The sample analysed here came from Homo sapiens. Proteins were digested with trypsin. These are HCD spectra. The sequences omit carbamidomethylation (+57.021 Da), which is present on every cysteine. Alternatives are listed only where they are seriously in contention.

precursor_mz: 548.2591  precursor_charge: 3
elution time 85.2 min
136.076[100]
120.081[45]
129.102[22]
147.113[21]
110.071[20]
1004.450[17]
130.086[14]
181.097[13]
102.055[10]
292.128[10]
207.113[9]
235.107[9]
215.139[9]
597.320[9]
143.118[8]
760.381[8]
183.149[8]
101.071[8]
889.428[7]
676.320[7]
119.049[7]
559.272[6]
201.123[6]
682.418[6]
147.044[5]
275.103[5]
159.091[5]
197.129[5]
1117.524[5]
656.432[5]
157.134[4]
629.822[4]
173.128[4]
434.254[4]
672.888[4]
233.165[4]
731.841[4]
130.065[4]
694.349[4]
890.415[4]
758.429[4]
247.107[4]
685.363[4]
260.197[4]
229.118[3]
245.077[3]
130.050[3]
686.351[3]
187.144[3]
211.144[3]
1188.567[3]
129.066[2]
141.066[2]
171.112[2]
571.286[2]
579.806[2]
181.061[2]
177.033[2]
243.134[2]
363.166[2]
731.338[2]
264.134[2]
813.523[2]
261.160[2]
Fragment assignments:
ion	m/z
y1 +K	147.113
y3 +RM	434.254
y4 +Y	597.320
y5 +Y	760.381
y6 +E	889.428
y7 +D	1004.450
y8 +I	1117.524
y8(2+)	559.272
y9 +A	1188.567
y10(2+) +Y	676.320
b2 +YQ	292.128
y1-18	129.102
y1-17	130.086
y11-18(2+)	731.338
y11-17(2+)	731.841
b2-17	275.103
a2	264.134
int ID-28	201.123
int YA-28	207.113
int ID	229.118
int YA	235.107
int DE	245.077
int QYA	363.166
imm Q	101.071
imm E	102.055
imm Y	136.076
Likeliest peptide: YQYAIDEYYRMK 99%
Modified residues: none
Intensity explained: 58%
Backbone bonds with an ion: 9 of 11
Protein match: Protein FAM177A1 (FAM177A1, Q8N128)
Observed mass: 1641.755 Da